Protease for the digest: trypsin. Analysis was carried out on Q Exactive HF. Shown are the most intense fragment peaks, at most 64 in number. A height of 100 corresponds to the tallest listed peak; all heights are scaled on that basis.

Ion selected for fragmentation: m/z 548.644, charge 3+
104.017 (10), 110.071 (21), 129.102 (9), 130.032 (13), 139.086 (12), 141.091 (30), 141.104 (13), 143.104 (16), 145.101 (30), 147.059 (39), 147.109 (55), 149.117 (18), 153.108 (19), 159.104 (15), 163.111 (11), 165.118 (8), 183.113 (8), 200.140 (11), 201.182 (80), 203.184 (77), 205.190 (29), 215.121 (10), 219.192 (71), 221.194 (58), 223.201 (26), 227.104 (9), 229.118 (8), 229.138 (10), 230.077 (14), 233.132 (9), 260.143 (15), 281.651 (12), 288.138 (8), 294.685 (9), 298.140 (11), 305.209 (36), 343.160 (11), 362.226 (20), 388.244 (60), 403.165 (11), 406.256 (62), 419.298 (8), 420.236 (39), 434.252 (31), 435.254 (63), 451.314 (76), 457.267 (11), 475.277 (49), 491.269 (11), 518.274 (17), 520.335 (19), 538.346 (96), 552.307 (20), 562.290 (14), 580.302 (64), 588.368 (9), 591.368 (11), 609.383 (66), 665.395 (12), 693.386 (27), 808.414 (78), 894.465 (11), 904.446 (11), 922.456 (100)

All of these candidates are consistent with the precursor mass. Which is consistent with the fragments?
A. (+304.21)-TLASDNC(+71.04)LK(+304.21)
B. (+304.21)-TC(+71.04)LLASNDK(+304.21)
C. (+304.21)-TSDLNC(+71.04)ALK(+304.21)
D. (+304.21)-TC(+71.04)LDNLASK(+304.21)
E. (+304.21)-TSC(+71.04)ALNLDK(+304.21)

The answer is (+304.21)-TC(+71.04)LDNLASK(+304.21), option D.

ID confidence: 90%
Peak annotations:
305.209: tag ion
343.160: internal LDN
403.165: internal C(+71.04)LD
406.256: b1
451.314: y1
520.335: y2-H2O
538.346: y2
552.307: a2
562.290: b2-H2O
580.302: b2
591.368: y3-H2O
609.383: y3
665.395: a3
693.386: b3
808.414: b4
894.465: a5
904.446: b5-H2O
922.456: b5